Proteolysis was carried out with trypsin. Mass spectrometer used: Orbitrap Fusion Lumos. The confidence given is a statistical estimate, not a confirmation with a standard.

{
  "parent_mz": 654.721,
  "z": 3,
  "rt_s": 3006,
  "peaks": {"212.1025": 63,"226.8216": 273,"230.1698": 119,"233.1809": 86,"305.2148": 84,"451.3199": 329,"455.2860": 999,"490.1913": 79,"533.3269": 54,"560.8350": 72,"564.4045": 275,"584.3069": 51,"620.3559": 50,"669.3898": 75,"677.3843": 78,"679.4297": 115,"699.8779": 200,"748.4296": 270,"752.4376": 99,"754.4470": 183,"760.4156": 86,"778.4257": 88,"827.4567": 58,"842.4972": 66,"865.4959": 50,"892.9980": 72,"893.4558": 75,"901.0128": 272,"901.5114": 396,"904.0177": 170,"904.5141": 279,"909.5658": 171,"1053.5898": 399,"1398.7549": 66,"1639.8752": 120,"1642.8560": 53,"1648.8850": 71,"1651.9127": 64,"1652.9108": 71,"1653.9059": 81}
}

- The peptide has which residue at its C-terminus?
  Residue: lysine (K).

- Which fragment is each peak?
  451.3199 = y1, 564.4045 = y2, 679.4297 = y3, 842.4972 = y4, 1053.5898 = y6, 909.5658 = b3, 455.2860 = b3++, 560.8350 = b5++, 1398.7549 = b7, 699.8779 = b7++, 212.1025 = internal PN, 490.1913 = internal DPNY, 305.2148 = whole tag

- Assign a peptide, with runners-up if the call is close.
  (tmtpro)-K(tmtpro)GDPNYDIK(tmtpro)
Certainty: near certain, 99%

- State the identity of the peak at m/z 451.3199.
  The annotation at m/z 451.3199 is y1, which stands for the last residue (K), charge 1+.

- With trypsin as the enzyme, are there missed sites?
  1; cleavage was missed after K1.